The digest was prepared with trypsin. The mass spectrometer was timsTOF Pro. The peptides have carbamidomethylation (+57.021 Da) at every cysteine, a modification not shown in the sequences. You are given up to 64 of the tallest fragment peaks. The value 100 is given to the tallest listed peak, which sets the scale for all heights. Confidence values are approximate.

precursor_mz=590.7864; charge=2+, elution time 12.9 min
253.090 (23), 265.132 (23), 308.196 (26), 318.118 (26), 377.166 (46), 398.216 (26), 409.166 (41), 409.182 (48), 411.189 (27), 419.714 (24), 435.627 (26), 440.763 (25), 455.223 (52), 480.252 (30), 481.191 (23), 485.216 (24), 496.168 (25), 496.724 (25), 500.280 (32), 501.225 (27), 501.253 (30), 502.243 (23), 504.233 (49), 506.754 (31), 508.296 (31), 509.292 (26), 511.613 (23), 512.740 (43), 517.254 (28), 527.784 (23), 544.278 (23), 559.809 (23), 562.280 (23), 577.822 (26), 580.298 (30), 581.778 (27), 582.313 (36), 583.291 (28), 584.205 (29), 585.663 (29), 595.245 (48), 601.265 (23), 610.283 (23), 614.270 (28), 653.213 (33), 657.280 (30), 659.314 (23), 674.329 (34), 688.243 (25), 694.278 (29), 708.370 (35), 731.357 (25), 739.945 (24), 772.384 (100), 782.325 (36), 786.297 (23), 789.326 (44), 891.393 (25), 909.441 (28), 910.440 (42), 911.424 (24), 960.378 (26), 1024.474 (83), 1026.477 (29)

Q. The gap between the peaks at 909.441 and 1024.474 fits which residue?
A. The gap amounts to 115.033; the matching residue is asparagine (N) with deamidation at residue mass 115.027.

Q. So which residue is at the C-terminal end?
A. It is lysine (K).

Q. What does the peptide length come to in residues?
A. Peptide length = 11 residues.

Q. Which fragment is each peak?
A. 772.38 y7; 1024.47 y9; 455.22 y8++; 504.23 y9-NH3++; 409.18 b4; 512.74 y9++; 909.44 y8; 581.78 parent-H2O++; 562.28 y10++; 544.28 y5

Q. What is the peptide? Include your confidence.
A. GVN[Deamidated]HVEGGWPK
Estimated confidence: almost certain
Other possibilities: n/a